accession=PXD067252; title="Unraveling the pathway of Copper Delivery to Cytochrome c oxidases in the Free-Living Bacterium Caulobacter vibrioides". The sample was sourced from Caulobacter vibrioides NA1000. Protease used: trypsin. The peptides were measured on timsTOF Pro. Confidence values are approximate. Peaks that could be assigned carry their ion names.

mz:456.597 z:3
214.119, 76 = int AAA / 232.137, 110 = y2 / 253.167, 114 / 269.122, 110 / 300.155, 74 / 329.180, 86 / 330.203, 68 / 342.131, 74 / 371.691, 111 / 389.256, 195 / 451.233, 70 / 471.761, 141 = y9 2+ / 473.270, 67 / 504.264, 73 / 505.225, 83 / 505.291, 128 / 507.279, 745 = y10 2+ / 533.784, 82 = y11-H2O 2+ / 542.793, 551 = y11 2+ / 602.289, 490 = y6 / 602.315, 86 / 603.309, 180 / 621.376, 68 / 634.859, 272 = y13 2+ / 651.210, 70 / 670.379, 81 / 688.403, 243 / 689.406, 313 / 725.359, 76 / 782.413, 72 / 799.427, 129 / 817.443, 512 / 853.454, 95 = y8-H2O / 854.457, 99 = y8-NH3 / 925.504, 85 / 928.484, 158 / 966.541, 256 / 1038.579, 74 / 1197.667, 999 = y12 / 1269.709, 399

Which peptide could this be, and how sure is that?
VAIAAALRPTGDGR
Assignment confidence: firm, 99%

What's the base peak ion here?
m/z 1197.667 represents y12, namely the last 12 residues (IAAALRPTGDGR), charge 1+.

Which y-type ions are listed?
y2, y6, y9, y10, y11, y12 and y13.